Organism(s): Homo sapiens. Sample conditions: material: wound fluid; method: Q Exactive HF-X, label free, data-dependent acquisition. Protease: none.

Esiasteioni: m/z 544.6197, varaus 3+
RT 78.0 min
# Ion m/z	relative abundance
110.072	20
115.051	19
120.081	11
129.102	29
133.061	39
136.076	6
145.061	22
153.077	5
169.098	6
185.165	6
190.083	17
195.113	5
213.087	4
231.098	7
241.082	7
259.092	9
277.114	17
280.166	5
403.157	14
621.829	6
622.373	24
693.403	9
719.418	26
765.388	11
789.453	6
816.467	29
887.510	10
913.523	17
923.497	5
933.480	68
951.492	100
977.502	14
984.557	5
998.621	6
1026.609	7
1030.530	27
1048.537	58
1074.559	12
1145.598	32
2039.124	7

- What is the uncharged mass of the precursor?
  Using (m/z − 1.00728) × 3, the mass is 1630.837 Da.

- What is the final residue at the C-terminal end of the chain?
  It is glycine (G).

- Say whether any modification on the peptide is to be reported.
  No modifications to list.

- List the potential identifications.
  1. EEAPSLRPAPPPISGGG, probability 99%

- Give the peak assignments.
  y2 (133.061); y3 (190.083); y4 (277.114); b2 (259.092); b9 (951.492); b10 (1048.537); b11 (1145.598); b12²⁺ (621.829); y2-H2O (115.051); b2-H2O (241.082); b7-H2O (765.388); b9-H2O (933.480); b10-H2O (1030.530); a2 (231.098); a9 (923.497); int(SG) (145.061); int(AP) (169.098); int(PP) (195.113)

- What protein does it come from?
  Fibrinogen beta chain (FGB, P02675), residues 54 to 70.

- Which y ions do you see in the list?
  y2, y3 and y4.

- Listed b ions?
  b2, b9, b10, b11 and b12.

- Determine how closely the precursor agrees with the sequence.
  The deviation from the calculated m/z of 544.6178 is +3.5 ppm.